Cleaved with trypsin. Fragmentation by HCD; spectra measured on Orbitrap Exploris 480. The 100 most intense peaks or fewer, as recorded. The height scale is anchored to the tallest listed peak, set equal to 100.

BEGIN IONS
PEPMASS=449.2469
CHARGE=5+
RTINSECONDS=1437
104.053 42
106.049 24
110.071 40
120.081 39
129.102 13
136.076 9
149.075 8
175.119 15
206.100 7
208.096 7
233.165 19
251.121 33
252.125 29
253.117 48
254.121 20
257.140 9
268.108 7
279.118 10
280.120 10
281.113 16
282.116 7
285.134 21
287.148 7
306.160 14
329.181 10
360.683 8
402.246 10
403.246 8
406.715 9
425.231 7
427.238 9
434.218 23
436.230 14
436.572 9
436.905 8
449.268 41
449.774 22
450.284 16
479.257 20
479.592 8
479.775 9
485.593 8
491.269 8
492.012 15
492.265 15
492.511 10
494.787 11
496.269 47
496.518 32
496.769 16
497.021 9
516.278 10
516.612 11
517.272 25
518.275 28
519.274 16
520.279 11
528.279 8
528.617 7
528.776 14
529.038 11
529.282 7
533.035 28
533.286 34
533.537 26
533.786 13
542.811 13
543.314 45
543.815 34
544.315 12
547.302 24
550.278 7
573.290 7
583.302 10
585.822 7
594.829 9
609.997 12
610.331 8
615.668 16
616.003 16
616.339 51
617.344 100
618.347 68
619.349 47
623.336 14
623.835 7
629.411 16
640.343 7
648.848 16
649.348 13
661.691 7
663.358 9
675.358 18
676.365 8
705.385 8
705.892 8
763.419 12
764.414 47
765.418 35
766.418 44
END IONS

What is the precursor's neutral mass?
Neutral mass = 5 × (m/z − 1.00728) = 2241.198 Da.

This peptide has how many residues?
Length: 18 residues.

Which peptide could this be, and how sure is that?
IFHNALHINKLEHQLQMR
Probability: 99%

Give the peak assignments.
104.053 (M immonium); 110.071 (H immonium); 120.081 (F immonium); 175.119 (y1); 233.165 (a2); 306.160 (y2); 406.715 (y6++); 434.218 (y3); 436.230 (internal HNAL); 516.278 (y12+++); 516.612 (y12+++ 13C); 547.302 (y4); 583.302 (b5); 585.822 (b10-H2O++); 594.829 (b10++); 615.668 (y15+++); 616.003 (y15+++ 13C); 640.343 (y10-NH3++); 648.848 (y10++); 649.348 (y10++ 13C); 675.358 (y5); 676.365 (y5 13C); 705.385 (y11++); 705.892 (y11++ 13C)

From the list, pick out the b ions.
b5 and b10.

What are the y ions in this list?
y1, y2, y3, y4, y5, y6, y10, y11, y12 and y15.

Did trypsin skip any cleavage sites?
1; cleavage was missed after K10.

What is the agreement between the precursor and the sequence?
The m/z calculates to 449.2463, so the error is +1.3 ppm.